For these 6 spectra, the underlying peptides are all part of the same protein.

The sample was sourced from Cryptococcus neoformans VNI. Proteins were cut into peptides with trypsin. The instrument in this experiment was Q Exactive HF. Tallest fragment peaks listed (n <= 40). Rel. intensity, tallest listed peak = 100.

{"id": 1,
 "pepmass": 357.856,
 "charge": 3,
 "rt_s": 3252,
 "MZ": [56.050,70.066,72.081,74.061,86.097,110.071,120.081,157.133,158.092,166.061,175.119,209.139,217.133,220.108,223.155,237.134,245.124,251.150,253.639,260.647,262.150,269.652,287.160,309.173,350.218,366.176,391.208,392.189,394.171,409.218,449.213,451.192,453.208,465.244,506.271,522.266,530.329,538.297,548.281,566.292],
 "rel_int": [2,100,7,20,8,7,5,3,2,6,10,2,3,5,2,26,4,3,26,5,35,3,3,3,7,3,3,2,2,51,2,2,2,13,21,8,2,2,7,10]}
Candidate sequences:
1. VHIDTPFSR: 99%
Peak annotations: y1 (175.119), y2 (262.150), y3 (409.218), y4 (506.271), y4^2 (253.639), b2 (237.134), b3 (350.218), b4 (465.244), b5 (566.292), y1-17 (158.092), y2-17 (245.124), y3-18 (391.208), y3-17 (392.189), b5-18 (548.281), a2 (209.139), a5 (538.297), HI-28 internal (223.155), HI internal (251.150), HID internal (366.176), Imm-P (70.066), Imm-V (72.081), Imm-T (74.061), Imm-L/I (86.097), Imm-H (110.071), Imm-F (120.081)

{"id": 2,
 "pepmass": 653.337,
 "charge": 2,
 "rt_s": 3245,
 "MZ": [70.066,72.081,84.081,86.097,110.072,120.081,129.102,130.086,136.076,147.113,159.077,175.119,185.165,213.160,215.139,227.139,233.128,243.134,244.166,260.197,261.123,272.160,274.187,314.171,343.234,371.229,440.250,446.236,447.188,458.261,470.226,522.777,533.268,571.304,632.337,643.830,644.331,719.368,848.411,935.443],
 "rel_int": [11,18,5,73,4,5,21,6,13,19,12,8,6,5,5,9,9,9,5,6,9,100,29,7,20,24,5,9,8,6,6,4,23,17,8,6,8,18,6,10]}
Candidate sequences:
1. TGLVSESVSGDVR: 99%
Peak annotations: y1 (175.119), y2 (274.187), y4 (446.236), y5 (533.268), y6 (632.337), y7 (719.368), y8 (848.411), y9 (935.443), b2 (159.077), b3 (272.160), b4 (371.229), b5 (458.261), b5-18 (440.250), a3 (244.166), a4 (343.234), prec-18^2 (644.331), LV-28 internal (185.165), LV internal (213.160), Imm-V (72.081), Imm-L/I (86.097)

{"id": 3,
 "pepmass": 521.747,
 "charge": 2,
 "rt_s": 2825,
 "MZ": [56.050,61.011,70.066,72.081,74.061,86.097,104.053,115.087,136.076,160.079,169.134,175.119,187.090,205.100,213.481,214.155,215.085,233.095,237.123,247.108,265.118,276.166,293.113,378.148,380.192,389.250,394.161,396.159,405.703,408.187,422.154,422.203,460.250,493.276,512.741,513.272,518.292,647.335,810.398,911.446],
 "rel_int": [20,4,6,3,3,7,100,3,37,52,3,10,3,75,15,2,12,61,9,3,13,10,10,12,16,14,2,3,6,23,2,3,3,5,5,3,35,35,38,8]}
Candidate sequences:
1. MTYEEITR: 99%
Peak annotations: y1 (175.119), y2 (276.166), y3 (389.250), y4 (518.292), y5 (647.335), y6 (810.398), y6^2 (405.703), y7 (911.446), b2 (233.095), b3 (396.159), b2-18 (215.085), b3-18 (378.148), a2 (205.100), prec-18^2 (512.741), TY-28 internal (237.123), TY-18 internal (247.108), TY internal (265.118), YE internal (293.113), TYE internal (394.161), YEE internal (422.154), Imm-T (74.061), Imm-L/I (86.097), Imm-M (104.053), Imm-Y (136.076)

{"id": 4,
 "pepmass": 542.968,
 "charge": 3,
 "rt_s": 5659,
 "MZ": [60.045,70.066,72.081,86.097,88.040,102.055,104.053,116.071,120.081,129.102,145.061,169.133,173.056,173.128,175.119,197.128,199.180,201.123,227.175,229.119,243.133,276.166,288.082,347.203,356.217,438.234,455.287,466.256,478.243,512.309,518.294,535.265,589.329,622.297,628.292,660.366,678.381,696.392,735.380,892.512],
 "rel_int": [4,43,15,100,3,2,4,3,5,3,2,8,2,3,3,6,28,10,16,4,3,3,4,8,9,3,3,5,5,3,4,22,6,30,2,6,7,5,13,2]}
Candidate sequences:
1. LIEVGPSPVLSGMATR: 99%
Peak annotations: y1 (175.119), y2 (276.166), y3 (347.203), y4 (478.243), y5 (535.265), y6 (622.297), y7 (735.380), y9^2 (466.256), b2 (227.175), b3 (356.217), b4 (455.287), b5 (512.309), b7 (696.392), b9 (892.512), b7-18 (678.381), a2 (199.180), SG internal (145.061), PV-28 internal (169.133), LS-28 internal (173.128), PV internal (197.128), LS internal (201.123), EV internal (229.119), IE internal (243.133), Imm-S (60.045), Imm-P (70.066), Imm-V (72.081), Imm-L/I (86.097), Imm-E (102.055), Imm-M (104.053)
Looks chimeric with: QDAIEALDIAASGQVK [z=3] - y5 (518.294), y6 (589.329), b6 (628.292), y7 (660.366)

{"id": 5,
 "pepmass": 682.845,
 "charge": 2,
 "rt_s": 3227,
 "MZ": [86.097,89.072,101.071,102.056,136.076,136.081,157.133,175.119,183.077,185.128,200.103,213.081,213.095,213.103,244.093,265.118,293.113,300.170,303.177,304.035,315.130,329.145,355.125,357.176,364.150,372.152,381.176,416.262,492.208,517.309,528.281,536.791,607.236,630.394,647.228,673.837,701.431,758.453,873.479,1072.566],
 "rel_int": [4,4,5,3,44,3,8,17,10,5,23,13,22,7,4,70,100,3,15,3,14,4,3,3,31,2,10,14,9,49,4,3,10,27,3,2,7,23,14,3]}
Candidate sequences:
1. YEAQDGAITLQR: 99%
Peak annotations: y1 (175.119), y2 (303.177), y3 (416.262), y4 (517.309), y5 (630.394), y6 (701.431), y7 (758.453), y8 (873.479), y10 (1072.566), y10^2 (536.791), b2 (293.113), b3 (364.150), b4 (492.208), b5 (607.236), y10-17^2 (528.281), b6-17 (647.228), a2 (265.118), prec-18^2 (673.837), AI-28 internal (157.133), AI internal (185.128), AQ internal (200.103), QD internal (244.093), AQD internal (315.130), EAQ internal (329.145), DGAI internal (357.176), AQDG internal (372.152), Imm-L/I (86.097), Imm-Q (101.071), Imm-E (102.056), Imm-Y (136.076)

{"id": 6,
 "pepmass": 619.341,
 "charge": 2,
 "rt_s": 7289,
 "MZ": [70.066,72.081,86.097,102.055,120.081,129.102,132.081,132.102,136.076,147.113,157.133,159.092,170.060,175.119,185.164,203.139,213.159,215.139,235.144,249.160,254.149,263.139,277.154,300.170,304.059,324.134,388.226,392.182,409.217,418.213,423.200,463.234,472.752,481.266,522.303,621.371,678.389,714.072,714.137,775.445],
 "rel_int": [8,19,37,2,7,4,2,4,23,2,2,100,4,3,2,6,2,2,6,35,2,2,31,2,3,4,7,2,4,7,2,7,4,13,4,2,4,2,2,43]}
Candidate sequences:
1. YLWPGVLSFR: 99%
Peak annotations: y1 (175.119), y3 (409.217), y4 (522.303), y5 (621.371), y6 (678.389), y7 (775.445), y7^2 (388.226), y8^2 (481.266), b2 (277.154), b3 (463.234), y8-17^2 (472.752), a2 (249.160), VL-28 internal (185.164), VL internal (213.159), PGV internal (254.149), LW internal (300.170), Imm-P (70.066), Imm-V (72.081), Imm-L/I (86.097), Imm-F (120.081), Imm-Y (136.076), Imm-W (159.092)

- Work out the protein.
  Fatty acid synthase subunit beta, fungi type (CNAG_02099, J9VVH4).